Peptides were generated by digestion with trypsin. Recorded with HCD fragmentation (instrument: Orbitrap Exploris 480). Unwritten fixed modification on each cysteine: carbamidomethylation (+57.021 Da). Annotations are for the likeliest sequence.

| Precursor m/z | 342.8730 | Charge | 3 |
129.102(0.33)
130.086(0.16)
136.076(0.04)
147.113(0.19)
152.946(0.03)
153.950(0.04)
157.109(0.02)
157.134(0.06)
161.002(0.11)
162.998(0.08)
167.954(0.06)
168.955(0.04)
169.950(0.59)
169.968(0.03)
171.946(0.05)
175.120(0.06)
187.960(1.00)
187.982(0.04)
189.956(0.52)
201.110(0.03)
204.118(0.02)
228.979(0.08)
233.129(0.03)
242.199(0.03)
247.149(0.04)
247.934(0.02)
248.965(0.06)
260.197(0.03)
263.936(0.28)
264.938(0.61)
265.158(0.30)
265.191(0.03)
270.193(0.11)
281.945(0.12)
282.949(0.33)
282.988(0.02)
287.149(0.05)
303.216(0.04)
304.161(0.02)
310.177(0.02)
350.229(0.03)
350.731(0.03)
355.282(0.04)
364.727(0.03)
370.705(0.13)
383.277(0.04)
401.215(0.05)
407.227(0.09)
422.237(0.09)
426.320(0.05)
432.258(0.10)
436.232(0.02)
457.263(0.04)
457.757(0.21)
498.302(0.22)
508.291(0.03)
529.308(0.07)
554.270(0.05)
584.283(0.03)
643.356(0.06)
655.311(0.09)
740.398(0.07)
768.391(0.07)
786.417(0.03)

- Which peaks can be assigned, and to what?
  147.113: y(1), 303.216: y(2), 432.258: y(3), 529.308: y(4), 265.158: y(4)^2, 270.193: b(2), 383.277: b(3), 498.302: b(4), 129.102: y(1)-18, 130.086: y(1)-17, 740.398: y(6)-17, 370.705: y(6)-17^2, 242.199: a(2), 355.282: a(3)

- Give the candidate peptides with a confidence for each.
  1. RLLDPERK (firm, 99%)

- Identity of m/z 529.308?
  m/z: 529.308 | Ion: y(4) | Description: the last 4 residues (PERK), charge 1+